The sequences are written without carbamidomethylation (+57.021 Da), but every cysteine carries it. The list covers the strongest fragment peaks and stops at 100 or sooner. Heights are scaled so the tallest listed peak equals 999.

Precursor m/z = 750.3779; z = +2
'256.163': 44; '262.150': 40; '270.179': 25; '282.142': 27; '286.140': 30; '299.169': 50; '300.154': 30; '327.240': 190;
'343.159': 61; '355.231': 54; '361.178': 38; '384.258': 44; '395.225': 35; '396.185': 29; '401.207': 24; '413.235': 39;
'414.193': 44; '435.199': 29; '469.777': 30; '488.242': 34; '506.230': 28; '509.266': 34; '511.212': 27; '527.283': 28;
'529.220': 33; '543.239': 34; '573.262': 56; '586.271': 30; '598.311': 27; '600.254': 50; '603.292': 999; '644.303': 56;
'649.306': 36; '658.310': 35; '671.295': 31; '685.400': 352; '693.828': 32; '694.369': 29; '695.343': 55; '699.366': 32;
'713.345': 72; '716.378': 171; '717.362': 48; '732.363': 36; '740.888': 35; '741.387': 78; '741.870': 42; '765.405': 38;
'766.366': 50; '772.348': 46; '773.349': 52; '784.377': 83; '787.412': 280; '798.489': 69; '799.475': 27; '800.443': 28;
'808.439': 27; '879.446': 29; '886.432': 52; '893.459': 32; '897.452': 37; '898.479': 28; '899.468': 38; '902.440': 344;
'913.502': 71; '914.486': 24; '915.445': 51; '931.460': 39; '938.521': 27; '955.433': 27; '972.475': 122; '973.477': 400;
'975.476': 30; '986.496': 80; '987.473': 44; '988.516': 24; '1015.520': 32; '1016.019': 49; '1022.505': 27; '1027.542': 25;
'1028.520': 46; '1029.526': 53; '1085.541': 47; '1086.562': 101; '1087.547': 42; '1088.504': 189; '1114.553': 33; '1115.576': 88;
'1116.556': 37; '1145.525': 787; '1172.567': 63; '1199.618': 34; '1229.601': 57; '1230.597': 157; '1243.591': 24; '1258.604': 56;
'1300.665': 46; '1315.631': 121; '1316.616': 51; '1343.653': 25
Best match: LAGLGDADAIPAMER 99%
Bond coverage: 12 of 14
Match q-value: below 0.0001
Protein: Serine/threonine-protein kinase pkn2 (pkn2, P54736)
Species: Myxococcus xanthus
Precursor neutral mass: 1498.741 Da
Residues whose order the peaks leave open: M13-R15
Annotated peaks:
mz,ion
286.140,int(LGD)
299.169,int(AGLG)
300.154,int(DAI)
327.240,a_4+
343.159,int(GLGD)
355.231,b_4+
435.199,y_3+
506.230,y_4+
509.266,b_6-H2O+
527.283,b_6+
573.262,y_11++
586.271,y_5-NH3+
598.311,b_7+
603.292,y_5+
649.306,y_13-H2O++
658.310,y_13++
693.828,y_14++
695.343,b_8-H2O+
713.345,b_8+
716.378,y_6+
741.387,p-H2O++
741.870,p-NH3++
766.366,b_9-H2O+
784.377,b_9+
787.412,y_7+
879.446,b_10-H2O+
897.452,b_10+
902.440,y_8+
973.477,y_9+
1088.504,y_10+
1145.525,y_11+
1258.604,y_12+
1315.631,y_13+
Looks chimeric with: AALAWADAQLSPER (2+, m/z 749.89): b_3+ 256.163, y_4+ 488.242, y_8+ 915.445, y_10+ 1172.567

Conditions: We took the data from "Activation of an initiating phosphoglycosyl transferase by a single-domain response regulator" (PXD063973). Material from Myxococcus xanthus DK 1622 was analysed. For digestion, trypsin was used. Tandem mass spectra were obtained on Orbitrap Exploris 480 by means of HCD fragmentation.